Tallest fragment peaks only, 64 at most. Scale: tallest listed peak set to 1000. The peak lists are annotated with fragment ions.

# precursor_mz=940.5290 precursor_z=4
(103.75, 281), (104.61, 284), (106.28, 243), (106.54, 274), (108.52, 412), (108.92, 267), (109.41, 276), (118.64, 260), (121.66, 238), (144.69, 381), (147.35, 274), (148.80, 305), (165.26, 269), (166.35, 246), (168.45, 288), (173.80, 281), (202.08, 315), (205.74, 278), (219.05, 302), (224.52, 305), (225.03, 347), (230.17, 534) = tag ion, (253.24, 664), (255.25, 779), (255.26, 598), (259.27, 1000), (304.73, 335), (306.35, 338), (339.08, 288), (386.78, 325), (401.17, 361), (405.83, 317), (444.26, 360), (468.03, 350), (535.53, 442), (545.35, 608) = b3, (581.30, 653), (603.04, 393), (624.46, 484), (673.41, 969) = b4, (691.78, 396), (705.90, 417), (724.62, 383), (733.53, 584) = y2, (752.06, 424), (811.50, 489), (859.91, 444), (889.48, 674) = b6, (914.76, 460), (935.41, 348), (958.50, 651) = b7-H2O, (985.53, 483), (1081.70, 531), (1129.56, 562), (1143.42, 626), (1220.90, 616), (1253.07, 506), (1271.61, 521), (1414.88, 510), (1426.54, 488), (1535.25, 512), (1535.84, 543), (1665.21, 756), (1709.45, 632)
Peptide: [TMT6plex]-ITTQTDSNAAVANSDLVIEAIVENIDVK[TMT6plex]K[TMT6plex]
Est. probability: 60%
Neutral mass: 3758.087 Da

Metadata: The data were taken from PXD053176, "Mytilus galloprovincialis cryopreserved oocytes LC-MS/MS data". Sample organism: Mytilus galloprovincialis. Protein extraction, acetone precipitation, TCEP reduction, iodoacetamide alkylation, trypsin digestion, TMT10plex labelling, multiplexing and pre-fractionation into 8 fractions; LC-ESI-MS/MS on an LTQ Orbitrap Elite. Sample details: material: oocytes; multiplexed conditions: seawater control, DMSO 1.5 M, ethylene glycol 1.5 M, each cryoprotectant with flash freezing or monitored slow freezing; fraction: 5. The protease used was trypsin. The instrument was LTQ Orbitrap Elite.